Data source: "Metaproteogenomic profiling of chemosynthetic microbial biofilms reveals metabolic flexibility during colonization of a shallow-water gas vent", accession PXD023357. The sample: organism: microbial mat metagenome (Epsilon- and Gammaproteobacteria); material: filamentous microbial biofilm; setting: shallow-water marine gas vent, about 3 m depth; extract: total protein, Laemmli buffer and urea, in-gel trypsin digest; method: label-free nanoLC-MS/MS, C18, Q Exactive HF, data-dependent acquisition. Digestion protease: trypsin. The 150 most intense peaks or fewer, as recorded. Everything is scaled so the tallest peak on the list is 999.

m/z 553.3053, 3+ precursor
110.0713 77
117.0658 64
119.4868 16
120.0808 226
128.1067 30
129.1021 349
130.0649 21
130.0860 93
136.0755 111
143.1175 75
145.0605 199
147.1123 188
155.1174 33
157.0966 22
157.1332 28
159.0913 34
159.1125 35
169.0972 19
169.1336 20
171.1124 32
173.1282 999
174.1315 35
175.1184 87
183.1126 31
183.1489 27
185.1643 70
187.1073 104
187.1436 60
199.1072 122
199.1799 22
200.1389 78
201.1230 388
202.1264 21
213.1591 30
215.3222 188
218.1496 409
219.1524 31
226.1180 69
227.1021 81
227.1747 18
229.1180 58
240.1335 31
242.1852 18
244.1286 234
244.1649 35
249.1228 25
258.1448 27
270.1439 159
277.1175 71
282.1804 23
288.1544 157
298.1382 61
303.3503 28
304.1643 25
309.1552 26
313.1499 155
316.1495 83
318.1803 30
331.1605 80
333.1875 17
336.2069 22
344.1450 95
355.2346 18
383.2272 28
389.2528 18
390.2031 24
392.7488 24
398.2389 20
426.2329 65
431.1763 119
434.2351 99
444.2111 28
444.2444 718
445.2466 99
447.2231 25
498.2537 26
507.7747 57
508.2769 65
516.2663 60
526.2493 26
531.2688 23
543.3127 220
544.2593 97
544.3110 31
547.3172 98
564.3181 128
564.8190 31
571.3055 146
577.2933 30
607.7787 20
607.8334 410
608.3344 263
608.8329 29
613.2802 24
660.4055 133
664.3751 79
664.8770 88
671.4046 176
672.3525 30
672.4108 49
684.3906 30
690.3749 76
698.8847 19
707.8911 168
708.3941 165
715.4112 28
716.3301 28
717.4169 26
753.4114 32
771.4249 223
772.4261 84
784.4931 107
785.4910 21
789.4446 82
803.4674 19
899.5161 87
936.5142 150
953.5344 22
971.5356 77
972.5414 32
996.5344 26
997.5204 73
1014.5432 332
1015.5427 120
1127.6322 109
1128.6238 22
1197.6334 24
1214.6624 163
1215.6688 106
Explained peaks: 147.1123 y1, 218.1496 y2, 543.3127 y5, 671.4046 y6, 336.2069 y6²⁺, 784.4931 y7, 392.7488 y7²⁺, 899.5161 y8, 1014.5432 y9, 507.7747 y9²⁺, 1127.6322 y10, 564.3181 y10²⁺, 664.3751 y12²⁺, 707.8911 y13²⁺, 145.0605 b2, 244.1286 b3, 331.1605 b4, 444.2444 b5, 1214.6624 b12, 607.8334 b12²⁺, 129.1021 y1-H2O, 130.0860 y1-NH3, 200.1389 y2-H2O, 201.1230 y2-NH3, 996.5344 y9-H2O, 997.5204 y9-NH3, 698.8847 y13-H2O²⁺, 226.1180 b3-H2O, 313.1499 b4-H2O, 426.2329 b5-H2O, 1197.6334 b12-NH3, 117.0658 a2, 157.0966 int(GV), 159.1125 int(VS-CO), 169.0972 int(VS-H2O), 187.1073 int(VS), 199.1072 int(PE-CO), 227.1021 int(PE), 229.1180 int(ID), 242.1852 int(IK), 270.1439 int(SIS-H2O), 288.1544 int(SIS), 298.1382 int(PEA), 316.1495 int(SID), 344.1450 int(IDD), 431.1763 int(SIDD), 202.1264 y2-NH3 iso1, 219.1524 y2 iso1, 445.2466 b5 iso1, 508.2769 y9²⁺ iso1, 544.3110 y5 iso1, 564.8190 y10²⁺ iso1, 608.3344 b12²⁺ iso1, 608.8329 b12²⁺ iso2, 664.8770 y12²⁺ iso1, 672.4108 y6 iso1, 708.3941 y13²⁺ iso1, 785.4910 y7 iso1, 1015.5427 y9 iso1, 1215.6688 b12 iso1
Top hit: SGVSISIDDIKVPEAK (99%)
Chemical formula: C72H124N18O26
Share of listed intensity explained: 63%
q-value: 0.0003
Residues whose order the peaks leave open: S1-G2, P13-E14